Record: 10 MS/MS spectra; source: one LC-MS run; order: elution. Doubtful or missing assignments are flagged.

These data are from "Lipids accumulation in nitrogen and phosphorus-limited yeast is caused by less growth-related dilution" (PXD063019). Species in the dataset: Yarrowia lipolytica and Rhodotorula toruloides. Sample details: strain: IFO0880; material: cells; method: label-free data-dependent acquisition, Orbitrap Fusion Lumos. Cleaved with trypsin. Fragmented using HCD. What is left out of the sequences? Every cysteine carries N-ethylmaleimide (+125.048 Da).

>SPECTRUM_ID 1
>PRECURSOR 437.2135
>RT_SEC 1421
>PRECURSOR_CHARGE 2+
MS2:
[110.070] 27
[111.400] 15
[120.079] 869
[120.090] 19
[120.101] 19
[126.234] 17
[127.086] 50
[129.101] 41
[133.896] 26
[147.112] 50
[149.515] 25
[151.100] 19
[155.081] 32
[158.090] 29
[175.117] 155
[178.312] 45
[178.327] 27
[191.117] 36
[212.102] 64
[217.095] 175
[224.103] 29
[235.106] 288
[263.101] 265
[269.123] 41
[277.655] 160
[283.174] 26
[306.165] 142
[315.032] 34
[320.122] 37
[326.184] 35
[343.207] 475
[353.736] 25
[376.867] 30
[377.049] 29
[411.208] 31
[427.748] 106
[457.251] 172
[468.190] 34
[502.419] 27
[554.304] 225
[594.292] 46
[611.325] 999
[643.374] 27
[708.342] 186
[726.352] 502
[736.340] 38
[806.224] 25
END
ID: FDGPNPAR
Reliability: almost certain, 99%
Elemental formula: C38H56N12O12
Protein match: Cation-transporting P-type ATPase N-terminal domain-containing protein (FGENESH: predicted gene_3.262, A0A0K3CBM8)
Annotation: 175.117 = y1; 343.207 = y3; 457.251 = y4; 554.304 = y5; 277.655 = y5++; 611.325 = y6; 306.165 = y6++; 726.352 = y7; 263.101 = b2; 320.122 = b3; 158.090 = y1-NH3; 326.184 = y3-NH3; 594.292 = y6-NH3; 708.342 = y7-H2O; 235.106 = a2; 127.086 = internal-GP-CO; 155.081 = internal-GP; 212.102 = internal-PN; 269.123 = internal-GPN; 120.079 = immonium F

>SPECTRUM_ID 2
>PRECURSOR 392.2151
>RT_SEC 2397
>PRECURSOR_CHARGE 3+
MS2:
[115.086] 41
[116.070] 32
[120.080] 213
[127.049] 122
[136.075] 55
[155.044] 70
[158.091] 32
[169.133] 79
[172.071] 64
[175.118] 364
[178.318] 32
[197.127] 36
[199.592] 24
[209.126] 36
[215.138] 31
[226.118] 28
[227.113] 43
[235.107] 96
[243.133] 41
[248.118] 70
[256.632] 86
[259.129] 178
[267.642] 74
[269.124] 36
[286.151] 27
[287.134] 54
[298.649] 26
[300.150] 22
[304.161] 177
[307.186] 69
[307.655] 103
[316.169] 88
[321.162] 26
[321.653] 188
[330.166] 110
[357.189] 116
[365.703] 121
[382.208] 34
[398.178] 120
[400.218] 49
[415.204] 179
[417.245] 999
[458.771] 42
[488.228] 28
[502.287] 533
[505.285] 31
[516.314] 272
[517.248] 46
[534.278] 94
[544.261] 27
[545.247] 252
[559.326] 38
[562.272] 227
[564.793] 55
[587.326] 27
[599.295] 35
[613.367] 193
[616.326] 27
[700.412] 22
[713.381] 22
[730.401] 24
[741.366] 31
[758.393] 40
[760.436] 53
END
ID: GNSRFPVLER
Reliability: almost certain, 99%
Elemental formula: C51H83N17O15
Annotation: 175.118 = y1; 304.161 = y2; 417.245 = y3; 209.126 = y3++; 516.314 = y4; 613.367 = y5; 307.186 = y5++; 760.436 = y6; 458.771 = y7++; 502.287 = y8++; 172.071 = b2; 415.204 = b4; 562.272 = b5; 330.166 = b6++; 758.393 = b7; 158.091 = y1-NH3; 286.151 = y2-H2O; 287.134 = y2-NH3; 400.218 = y3-NH3; 155.044 = b2-NH3; 398.178 = b4-NH3; 199.592 = b4-NH3++; 544.261 = b5-H2O; 545.247 = b5-NH3; 321.162 = b6-H2O++; 321.653 = b6-NH3++; 741.366 = b7-NH3; 534.278 = a5; 730.401 = a7; 169.133 = internal-PV-CO; 197.127 = internal-PV; 215.138 = internal-LE-CO; 243.133 = internal-LE; 120.080 = immonium F

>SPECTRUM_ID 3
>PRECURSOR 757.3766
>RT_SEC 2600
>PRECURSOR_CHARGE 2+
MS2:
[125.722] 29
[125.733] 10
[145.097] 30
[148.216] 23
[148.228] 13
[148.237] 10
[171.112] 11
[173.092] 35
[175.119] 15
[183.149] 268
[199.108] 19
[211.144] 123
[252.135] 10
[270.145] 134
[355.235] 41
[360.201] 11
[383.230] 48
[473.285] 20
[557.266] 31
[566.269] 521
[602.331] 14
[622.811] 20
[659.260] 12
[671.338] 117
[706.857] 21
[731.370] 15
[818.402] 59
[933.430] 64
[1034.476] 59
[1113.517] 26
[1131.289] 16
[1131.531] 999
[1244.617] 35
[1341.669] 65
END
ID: TAPIPTDSEELGQR
Reliability: almost certain, 99%
Elemental formula: C63H104N18O25
Annotation: 175.119 = y1; 360.201 = y3; 473.285 = y4; 602.331 = y5; 731.370 = y6; 818.402 = y7; 933.430 = y8; 1034.476 = y9; 1131.531 = y10; 566.269 = y10++; 1244.617 = y11; 622.811 = y11++; 1341.669 = y12; 671.338 = y12++; 706.857 = y13++; 173.092 = b2; 270.145 = b3; 383.230 = b4; 1113.517 = y10-H2O; 557.266 = y10-H2O++; 252.135 = b3-H2O; 145.097 = a2; 355.235 = a4; 171.112 = internal-LG; 183.149 = internal-PI-CO; 199.108 = internal-PT; 211.144 = internal-PI

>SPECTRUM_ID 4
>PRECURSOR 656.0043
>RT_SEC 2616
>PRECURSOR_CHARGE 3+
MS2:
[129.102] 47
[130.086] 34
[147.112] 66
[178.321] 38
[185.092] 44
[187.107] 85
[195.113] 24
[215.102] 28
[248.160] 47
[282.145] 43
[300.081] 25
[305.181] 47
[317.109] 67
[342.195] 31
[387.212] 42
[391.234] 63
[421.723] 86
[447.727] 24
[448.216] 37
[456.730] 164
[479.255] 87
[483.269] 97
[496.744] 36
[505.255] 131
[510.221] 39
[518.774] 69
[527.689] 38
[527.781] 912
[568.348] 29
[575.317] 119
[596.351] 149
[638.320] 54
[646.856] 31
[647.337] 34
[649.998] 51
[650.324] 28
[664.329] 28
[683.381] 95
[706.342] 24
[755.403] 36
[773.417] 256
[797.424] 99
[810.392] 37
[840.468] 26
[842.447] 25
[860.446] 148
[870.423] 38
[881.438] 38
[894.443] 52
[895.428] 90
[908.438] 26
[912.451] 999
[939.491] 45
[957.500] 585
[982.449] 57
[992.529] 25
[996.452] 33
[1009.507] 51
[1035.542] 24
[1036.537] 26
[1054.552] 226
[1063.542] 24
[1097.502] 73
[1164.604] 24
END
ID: RPTQLSNDPPSPTPSPFK
Reliability: almost certain, 99%
Elemental formula: C87H136N24O28
Protein match: Deoxycytidylate deaminase (FGENESH: predicted gene_1.679, A0A0K3C7M0)
Annotation: 147.112 = y1; 391.234 = y3; 575.317 = y5; 773.417 = y7; 387.212 = y7++; 860.446 = y8; 957.500 = y9; 479.255 = y9++; 1054.552 = y10; 527.781 = y10++; 483.269 = b4; 596.351 = b5; 683.381 = b6; 342.195 = b6++; 797.424 = b7; 912.451 = b8; 456.730 = b8++; 1009.507 = b9; 505.255 = b9++; 129.102 = y1-H2O; 130.086 = y1-NH3; 755.403 = y7-H2O; 421.723 = y8-H2O++; 939.491 = y9-H2O; 1036.537 = y10-H2O; 518.774 = y10-H2O++; 894.443 = b8-H2O; 895.428 = b8-NH3; 447.727 = b8-H2O++; 448.216 = b8-NH3++; 496.744 = b9-NH3++; 649.998 = prec-H2O+++; 650.324 = prec-NH3+++; 185.092 = internal-PS; 195.113 = internal-PP; 282.145 = internal-PPS; 317.109 = internal-SND

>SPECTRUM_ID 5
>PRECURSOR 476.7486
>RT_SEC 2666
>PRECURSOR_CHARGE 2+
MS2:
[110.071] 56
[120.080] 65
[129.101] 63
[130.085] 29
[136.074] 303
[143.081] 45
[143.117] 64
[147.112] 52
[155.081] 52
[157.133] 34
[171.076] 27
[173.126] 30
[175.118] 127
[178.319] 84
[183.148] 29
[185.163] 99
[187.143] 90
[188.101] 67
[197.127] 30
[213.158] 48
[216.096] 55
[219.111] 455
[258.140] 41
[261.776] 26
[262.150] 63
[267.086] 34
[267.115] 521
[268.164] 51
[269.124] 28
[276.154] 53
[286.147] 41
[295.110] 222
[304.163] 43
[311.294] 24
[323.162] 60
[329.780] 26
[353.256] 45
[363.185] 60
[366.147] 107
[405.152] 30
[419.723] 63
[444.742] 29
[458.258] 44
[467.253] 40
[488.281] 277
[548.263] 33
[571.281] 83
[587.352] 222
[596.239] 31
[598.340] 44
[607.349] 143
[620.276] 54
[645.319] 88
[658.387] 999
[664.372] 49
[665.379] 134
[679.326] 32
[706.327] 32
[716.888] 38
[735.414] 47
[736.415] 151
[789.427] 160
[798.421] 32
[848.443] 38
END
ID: YMAVALER
Reliability: almost certain, 99%
Elemental formula: C42H69N11O12S
Annotation: 175.118 = y1; 304.163 = y2; 488.281 = y4; 587.352 = y5; 658.387 = y6; 789.427 = y7; 295.110 = b2; 366.147 = b3; 286.147 = y2-H2O; 267.115 = a2; 136.074 = immonium Y

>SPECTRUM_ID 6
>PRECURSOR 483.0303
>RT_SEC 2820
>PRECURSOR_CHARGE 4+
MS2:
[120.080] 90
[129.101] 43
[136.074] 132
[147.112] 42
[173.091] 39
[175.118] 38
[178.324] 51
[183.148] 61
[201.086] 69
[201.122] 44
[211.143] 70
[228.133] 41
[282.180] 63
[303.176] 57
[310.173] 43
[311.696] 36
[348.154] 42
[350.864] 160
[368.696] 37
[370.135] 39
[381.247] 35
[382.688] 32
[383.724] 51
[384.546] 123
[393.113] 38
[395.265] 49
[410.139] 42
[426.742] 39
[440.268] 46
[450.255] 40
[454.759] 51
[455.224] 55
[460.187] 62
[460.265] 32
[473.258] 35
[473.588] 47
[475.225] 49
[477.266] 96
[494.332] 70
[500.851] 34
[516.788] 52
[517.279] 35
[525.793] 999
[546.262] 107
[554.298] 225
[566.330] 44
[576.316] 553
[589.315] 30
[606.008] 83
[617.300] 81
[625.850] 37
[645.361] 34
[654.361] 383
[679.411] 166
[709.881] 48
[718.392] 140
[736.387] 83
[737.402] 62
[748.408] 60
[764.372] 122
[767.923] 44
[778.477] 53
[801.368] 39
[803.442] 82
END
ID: LPLAVQGVTPTHRPSSLR
Reliability: almost certain, 99%
Elemental formula: C85H145N27O24
Protein match: Uncharacterized protein (FGENESH: predicted gene_9.223, A0A0K3CP98)
Annotation: 175.118 = y1; 426.742 = y7++; 477.266 = y8++; 525.793 = y9++; 350.864 = y9+++; 576.316 = y10++; 384.546 = y10+++; 625.850 = y11++; 654.361 = y12++; 718.392 = y13++; 767.923 = y14++; 803.442 = y15++; 606.008 = y17+++; 454.759 = y17++++; 211.143 = b2; 395.265 = b4; 494.332 = b5; 679.411 = b7; 778.477 = b8; 516.788 = y9-H2O++; 517.279 = y9-NH3++; 645.361 = y12-H2O++; 709.881 = y13-NH3++; 183.148 = a2; 201.122 = internal-VT; 228.133 = internal-VQ; 282.180 = internal-PLA; 381.247 = internal-PLAV; 566.330 = internal-PLAVQG; 589.315 = internal-PTHRP

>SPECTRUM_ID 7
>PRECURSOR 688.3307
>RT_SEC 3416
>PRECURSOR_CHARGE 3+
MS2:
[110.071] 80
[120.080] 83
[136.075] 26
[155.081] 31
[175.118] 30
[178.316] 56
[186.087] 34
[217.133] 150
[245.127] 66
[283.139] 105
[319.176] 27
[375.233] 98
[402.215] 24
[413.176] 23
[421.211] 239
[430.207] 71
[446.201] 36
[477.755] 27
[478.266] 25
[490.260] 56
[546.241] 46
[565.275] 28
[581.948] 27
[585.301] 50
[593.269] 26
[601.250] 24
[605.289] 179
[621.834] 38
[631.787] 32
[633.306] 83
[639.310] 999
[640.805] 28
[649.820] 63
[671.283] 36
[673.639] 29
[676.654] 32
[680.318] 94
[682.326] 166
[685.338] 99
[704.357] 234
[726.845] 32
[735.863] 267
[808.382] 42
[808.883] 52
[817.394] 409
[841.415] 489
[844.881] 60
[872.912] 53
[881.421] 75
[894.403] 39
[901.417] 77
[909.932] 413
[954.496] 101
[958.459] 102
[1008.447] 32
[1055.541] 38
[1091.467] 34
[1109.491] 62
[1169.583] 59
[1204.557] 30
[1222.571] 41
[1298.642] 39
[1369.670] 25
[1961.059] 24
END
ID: FPGQYTAENTIHVDDLSR
Reliability: almost certain, 99%
Elemental formula: C90H135N25O31
Annotation: 175.118 = y1; 375.233 = y3; 490.260 = y4; 605.289 = y5; 704.357 = y6; 841.415 = y7; 421.211 = y7++; 954.496 = y8; 477.755 = y8++; 1055.541 = y9; 1169.583 = y10; 585.301 = y10++; 1298.642 = y11; 649.820 = y11++; 1369.670 = y12; 685.338 = y12++; 735.863 = y13++; 817.394 = y14++; 881.421 = y15++; 909.932 = y16++; 958.459 = y17++; 639.310 = y17+++; 245.127 = b2; 430.207 = b4; 593.269 = b5; 894.403 = b8; 1008.447 = b9; 1109.491 = b10; 1222.571 = b11; 680.318 = b12++; 844.881 = b15++; 901.417 = b16++; 808.382 = y14-H2O++; 808.883 = y14-NH3++; 872.912 = y15-NH3++; 413.176 = b4-NH3; 1091.467 = b10-H2O; 1204.557 = b11-H2O; 217.133 = a2; 402.215 = a4; 565.275 = a5; 682.326 = prec-H2O+++; 155.081 = internal-PG; 186.087 = internal-GQ; 283.139 = internal-PGQ; 446.201 = internal-PGQY; 110.071 = immonium H; 120.080 = immonium F; 136.075 = immonium Y

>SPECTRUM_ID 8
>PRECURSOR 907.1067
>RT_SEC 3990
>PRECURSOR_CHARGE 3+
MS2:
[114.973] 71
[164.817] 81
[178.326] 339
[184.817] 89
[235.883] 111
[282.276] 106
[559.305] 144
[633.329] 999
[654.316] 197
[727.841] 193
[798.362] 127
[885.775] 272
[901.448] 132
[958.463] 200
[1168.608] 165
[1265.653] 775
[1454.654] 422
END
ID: GGAGGRPGGMPGLGGAGM(ox)PPLGPGGMPDLSK
Reliability: about even, 60%
Annotation: 559.305 = y5; 901.448 = y9; 958.463 = y10; 1168.608 = y12; 1265.653 = y13; 633.329 = y13++; 798.362 = b10; 654.316 = b17++; 1454.654 = b18; 727.841 = b18++; 885.775 = prec-CH4SO+++

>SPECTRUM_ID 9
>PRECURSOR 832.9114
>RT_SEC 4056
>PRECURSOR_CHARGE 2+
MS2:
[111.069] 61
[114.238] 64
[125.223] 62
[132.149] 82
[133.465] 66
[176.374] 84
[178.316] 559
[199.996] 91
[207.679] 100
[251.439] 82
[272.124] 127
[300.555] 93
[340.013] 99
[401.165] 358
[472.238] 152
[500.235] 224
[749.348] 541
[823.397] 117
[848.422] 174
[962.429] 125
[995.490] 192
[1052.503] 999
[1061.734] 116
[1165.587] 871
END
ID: VGDEVIGFVPADSTMK
Reliability: highly likely, 90%
Elemental formula: C73H117N17O25S
Annotation: 749.348 = y7; 848.422 = y8; 995.490 = y9; 1052.503 = y10; 1165.587 = y11; 272.124 = b3; 401.165 = b4; 500.235 = b5; 472.238 = a5

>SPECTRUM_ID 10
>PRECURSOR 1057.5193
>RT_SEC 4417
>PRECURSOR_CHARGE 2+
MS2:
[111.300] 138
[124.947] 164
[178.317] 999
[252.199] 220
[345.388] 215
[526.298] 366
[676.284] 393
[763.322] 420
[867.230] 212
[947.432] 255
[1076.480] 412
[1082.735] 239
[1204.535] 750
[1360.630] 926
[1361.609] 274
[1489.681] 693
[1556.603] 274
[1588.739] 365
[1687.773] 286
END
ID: AVQQVVEGVQEAISGEGEER
Reliability: highly likely, 90%
Elemental formula: C87H144N26O35
Protein match: Uncharacterized protein (FGENESH: predicted gene_13.132, A0A0K3CT86)
Annotation: 676.284 = y6; 763.322 = y7; 947.432 = y9; 1076.480 = y10; 1204.535 = y11; 1360.630 = y13; 1489.681 = y14; 1588.739 = y15; 526.298 = b5